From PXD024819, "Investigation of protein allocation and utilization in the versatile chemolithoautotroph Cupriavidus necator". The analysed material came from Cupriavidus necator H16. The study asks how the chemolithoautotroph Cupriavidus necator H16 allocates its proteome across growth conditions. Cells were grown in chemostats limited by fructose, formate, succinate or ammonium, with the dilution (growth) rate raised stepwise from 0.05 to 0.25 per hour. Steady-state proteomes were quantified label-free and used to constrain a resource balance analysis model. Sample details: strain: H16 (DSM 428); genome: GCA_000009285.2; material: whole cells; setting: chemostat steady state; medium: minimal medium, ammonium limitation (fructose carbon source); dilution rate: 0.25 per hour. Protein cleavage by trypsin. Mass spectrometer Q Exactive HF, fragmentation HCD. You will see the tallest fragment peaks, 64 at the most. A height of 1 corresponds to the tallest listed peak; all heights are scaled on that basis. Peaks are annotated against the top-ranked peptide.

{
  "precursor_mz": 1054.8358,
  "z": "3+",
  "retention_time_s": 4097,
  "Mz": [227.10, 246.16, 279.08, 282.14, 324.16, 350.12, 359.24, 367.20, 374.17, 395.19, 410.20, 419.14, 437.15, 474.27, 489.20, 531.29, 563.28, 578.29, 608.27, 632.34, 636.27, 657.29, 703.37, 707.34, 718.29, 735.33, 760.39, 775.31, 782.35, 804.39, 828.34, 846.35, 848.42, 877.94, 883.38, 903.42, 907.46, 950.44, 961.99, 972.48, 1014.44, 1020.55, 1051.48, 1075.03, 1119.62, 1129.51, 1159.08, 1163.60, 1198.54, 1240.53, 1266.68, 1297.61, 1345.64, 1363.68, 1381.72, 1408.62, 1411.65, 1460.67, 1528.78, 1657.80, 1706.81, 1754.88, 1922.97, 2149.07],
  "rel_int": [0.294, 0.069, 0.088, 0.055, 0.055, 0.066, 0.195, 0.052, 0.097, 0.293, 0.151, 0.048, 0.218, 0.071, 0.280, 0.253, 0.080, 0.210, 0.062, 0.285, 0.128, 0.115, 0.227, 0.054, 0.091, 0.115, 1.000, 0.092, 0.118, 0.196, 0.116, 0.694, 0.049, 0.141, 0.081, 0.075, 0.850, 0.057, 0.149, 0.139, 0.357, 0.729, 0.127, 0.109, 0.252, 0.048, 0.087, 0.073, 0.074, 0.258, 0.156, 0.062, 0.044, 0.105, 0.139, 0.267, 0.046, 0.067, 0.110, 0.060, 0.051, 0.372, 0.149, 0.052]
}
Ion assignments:
246.16 → y2 +AR
359.24 → y3 +L
474.27 → y4 +D
531.29 → y5 +G
632.34 → y6 +T
703.37 → y7 +A
760.39 → y8 +G
907.46 → y9 +F
1020.55 → y10 +L
1119.62 → y11 +V
1266.68 → y12 +F
1381.72 → y13 +D
1528.78 → y14 +F
1754.88 → y16 +PE
877.94 → y16++
1922.97 → y18 +PA
961.99 → y18++
2149.07 → y20 +PE
1075.03 → y20++
1159.08 → y22++ +PA
1363.68 → y27++
279.08 → b2 +M[+15.9949]M
350.12 → b3 +A
437.15 → b4 +S
718.29 → b7 +P[+15.9949]PA
775.31 → b8 +G
846.35 → b9 +A
1014.44 → b11 +PA
1240.53 → b13 +PE
1408.62 → b15 +PA
419.14 → b4-H2O
782.35 → b9-CH4SO
828.34 → b9-H2O
950.44 → b11-CH4SO
227.10 → internal PE
282.14 → internal P[+15.9949]PA
324.16 → internal PEP
374.17 → internal PEF
395.19 → internal PAPE
410.20 → internal P[+15.9949]PAGA
489.20 → internal PEFD
563.28 → internal PAPEPA
636.27 → internal PEFDF
657.29 → internal PAPEFD
735.33 → internal PEFDFV
Ranking:
1) M[+15.9949]MASP[+15.9949]PAGAPAPEPAPEFDFVLFGATGDLAR (30%)
2) M[+15.9949]MASPP[+15.9949]AGAPAPEPAPEFDFVLFGATGDLAR (30%)
3) MM[+15.9949]ASP[+15.9949]PAGAPAPEPAPEFDFVLFGATGDLAR (15%)
4) MM[+15.9949]ASPP[+15.9949]AGAPAPEPAPEFDFVLFGATGDLAR (15%)
The peaks do not settle the modification site.
Protein: Glucose-6-phosphate 1-dehydrogenase (zwf2, Q0K136); Taxon: Cupriavidus necator; Precursor neutral mass: 3161.486 Da